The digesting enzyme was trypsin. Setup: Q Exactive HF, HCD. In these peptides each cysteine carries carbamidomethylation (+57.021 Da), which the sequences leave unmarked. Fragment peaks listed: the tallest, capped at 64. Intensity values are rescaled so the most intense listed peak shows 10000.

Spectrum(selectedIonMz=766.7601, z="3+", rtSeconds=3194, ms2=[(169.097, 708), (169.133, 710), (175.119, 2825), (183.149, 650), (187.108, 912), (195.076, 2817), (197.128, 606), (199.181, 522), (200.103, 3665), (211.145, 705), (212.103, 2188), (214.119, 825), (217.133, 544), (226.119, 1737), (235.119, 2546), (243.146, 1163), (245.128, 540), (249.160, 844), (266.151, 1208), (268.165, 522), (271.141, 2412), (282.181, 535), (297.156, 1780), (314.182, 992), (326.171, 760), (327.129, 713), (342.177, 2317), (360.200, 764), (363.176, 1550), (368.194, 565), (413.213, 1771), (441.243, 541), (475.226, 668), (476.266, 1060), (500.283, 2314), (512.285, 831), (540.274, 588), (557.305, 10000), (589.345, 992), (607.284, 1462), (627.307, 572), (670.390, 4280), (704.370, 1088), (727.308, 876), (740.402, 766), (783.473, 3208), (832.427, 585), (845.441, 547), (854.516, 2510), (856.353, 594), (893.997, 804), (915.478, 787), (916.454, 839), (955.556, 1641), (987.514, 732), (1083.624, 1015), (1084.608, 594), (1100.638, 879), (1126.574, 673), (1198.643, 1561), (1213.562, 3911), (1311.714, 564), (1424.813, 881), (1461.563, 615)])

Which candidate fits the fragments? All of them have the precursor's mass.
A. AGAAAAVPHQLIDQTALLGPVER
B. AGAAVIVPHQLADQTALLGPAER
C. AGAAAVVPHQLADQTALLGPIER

AGAAAAVPHQLIDQTALLGPVER, listed as A.

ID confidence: 99%
Fragment annotation: y1 at 175.119, y4 at 500.283, y5 at 557.305, y6 at 670.390, y7 at 783.473, y8 at 854.516, y9 at 955.556, y10 at 1083.624, y11 at 1198.643, y13 at 1424.813, y16(2+) at 893.997, b3 at 200.103, b4 at 271.141, b5 at 342.177, b6 at 413.213, b7 at 512.285, y5-NH3 at 540.274, a4 at 243.146, a5 at 314.182, internal-VP-CO at 169.133, internal-VP at 197.128, internal-AAA at 214.119, internal-PH at 235.119, internal-AVP at 268.165, internal-PVE at 326.171, internal-PHQ at 363.176, internal-PHQL at 476.266, internal-PHQLI at 589.345, internal-PHQLID at 704.370